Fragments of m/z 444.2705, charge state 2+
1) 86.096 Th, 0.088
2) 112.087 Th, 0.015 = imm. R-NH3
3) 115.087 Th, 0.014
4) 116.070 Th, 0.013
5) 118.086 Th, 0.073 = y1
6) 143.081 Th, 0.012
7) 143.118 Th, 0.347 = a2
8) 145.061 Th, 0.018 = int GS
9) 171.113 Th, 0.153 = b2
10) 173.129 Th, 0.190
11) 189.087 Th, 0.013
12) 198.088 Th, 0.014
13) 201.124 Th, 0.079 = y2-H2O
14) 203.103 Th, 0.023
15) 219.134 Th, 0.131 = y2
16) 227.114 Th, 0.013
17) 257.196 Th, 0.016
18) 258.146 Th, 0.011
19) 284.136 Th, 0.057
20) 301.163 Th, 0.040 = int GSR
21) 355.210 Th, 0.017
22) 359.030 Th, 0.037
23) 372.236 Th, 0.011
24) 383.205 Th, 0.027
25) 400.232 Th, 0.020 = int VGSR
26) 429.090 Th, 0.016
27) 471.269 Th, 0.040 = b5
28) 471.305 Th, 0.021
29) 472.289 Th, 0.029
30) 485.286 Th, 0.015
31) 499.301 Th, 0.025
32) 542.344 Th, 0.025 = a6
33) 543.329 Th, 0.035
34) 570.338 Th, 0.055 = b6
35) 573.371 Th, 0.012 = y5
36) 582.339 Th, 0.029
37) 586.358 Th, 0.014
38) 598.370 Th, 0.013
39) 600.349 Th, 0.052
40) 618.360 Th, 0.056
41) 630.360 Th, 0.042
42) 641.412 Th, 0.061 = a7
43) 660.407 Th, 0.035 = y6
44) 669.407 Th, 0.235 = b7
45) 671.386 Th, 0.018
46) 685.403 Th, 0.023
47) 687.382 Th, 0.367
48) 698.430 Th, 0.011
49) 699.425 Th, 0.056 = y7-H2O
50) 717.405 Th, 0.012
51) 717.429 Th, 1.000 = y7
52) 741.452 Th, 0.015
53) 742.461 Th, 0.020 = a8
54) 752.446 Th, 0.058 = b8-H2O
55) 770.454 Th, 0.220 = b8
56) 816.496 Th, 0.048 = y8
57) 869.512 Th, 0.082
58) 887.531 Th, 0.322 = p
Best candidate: AVGSRVVTV (confidence 0.99)
Modifications: none
Molecular formula: C38H70N12O12
Cleavages seen: 8 of 8
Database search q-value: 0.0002
From protein: G-patch domain and KOW motifs-containing protein (GPKOW, Q92917)
Residues: 276-284
Residues whose order the peaks leave open: none
Looks chimeric with: SLGSALRPS (2+), giving y2 at 203.103; b3 at 258.146; y4 at 472.289; y5 at 543.329; y6 at 630.360; b7 at 685.403; y7 at 687.382

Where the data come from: Taxonomy: Homo sapiens. The study characterises the HLA class I immunopeptidome of an Ewing sarcoma cell line expressing HLA-A*02:01 to find presented epitopes of the tumour-associated antigen LOXHD1. Cells were analysed before and after interferon gamma exposure, and the eluted peptides were fractionated into pools before LC-MS. Sample details: run type: fraction series; strain: SK-N-MC expressing HLA-A*02:01; material: cells; health: Ewing sarcoma; treatment: untreated; extract: HLA class I peptides (bb7.2 immunoprecipitation); fraction: 4. No protease digestion was performed before the peptides were measured. Analysis was carried out on Orbitrap Fusion.